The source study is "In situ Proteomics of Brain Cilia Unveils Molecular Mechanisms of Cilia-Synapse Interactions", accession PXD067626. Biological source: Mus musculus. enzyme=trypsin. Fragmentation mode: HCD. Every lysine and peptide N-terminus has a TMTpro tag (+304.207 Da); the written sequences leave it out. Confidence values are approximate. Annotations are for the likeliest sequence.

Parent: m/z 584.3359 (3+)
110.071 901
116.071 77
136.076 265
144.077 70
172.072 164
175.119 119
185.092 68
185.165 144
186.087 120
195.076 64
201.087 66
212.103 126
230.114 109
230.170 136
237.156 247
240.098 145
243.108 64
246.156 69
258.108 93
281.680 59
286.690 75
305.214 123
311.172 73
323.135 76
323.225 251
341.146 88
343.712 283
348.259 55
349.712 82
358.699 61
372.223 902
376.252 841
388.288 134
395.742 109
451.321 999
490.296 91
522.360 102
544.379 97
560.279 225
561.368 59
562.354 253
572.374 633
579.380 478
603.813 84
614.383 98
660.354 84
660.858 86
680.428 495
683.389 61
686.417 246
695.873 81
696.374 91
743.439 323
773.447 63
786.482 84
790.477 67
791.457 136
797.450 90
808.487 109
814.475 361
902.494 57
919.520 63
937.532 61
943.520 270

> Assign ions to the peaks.
144.077	int. NG-CO
172.072	int. NG
201.087	int. AE
212.103	int. QT-H2O
230.114	int. QT
240.098	int. EQ-H2O
243.108	int. NGA
258.108	int. EQ
281.680	y(2)-NH3²⁺
305.214	cleaved tag
311.172	int. PVN
348.259	a(1)
376.252	b(1)
395.742	y(4)-H2O²⁺
451.321	y(1)
544.379	a(3)
561.368	y(2)-H2O
562.354	y(2)-NH3
572.374	b(3)
579.380	y(2)
680.428	y(3)
686.417	b(4)
743.439	b(5)
786.482	a(6)
790.477	y(4)-H2O
791.457	y(4)-NH3
797.450	b(6)-NH3
808.487	y(4)
814.475	b(6)
919.520	y(5)-H2O
937.532	y(5)
943.520	b(7)

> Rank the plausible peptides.
APVNGAEQTQK
Match confidence: confident